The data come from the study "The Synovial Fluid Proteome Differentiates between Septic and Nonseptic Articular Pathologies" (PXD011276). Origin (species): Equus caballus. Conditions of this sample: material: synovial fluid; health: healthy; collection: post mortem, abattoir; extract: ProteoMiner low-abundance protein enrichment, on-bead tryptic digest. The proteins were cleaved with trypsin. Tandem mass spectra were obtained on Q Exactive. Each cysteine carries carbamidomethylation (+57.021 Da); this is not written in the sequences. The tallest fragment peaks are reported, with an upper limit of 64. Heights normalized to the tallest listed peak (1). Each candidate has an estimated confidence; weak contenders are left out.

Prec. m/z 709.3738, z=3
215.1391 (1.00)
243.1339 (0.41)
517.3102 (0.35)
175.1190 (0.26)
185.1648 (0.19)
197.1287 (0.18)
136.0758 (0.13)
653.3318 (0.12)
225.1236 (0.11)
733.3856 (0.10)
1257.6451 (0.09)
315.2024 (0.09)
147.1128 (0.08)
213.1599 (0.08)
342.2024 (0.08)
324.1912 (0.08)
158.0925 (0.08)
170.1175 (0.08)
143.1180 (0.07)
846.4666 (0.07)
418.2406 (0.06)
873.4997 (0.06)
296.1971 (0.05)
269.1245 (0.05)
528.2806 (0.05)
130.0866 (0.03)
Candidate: EIVIEERPGQELTDVSGVR (probable, 90%)
Modifications: none
Share of listed intensity explained: 76%
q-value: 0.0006
Source protein: Methylthioribose-1-phosphate isomerase (MRI1, F7DQY2)
Measured neutral mass: 2125.100 Da
Order not shown by the fragments: E1-I2, I4-R7, P8-E11, T13-D14, S16-V18
Fragment assignments:
175.1190	y1 +R
418.2406	y4 +SGV
517.3102	y5 +V
733.3856	y7 +TD
846.4666	y8 +L
1257.6451	y12
243.1339	b2 +EI
342.2024	b3 +V
158.0925	y1-NH3
225.1236	b2-H2O
324.1912	b3-H2O
215.1391	a2
185.1648	internal-IV-CO
213.1599	internal-IV
528.2806	internal-IEER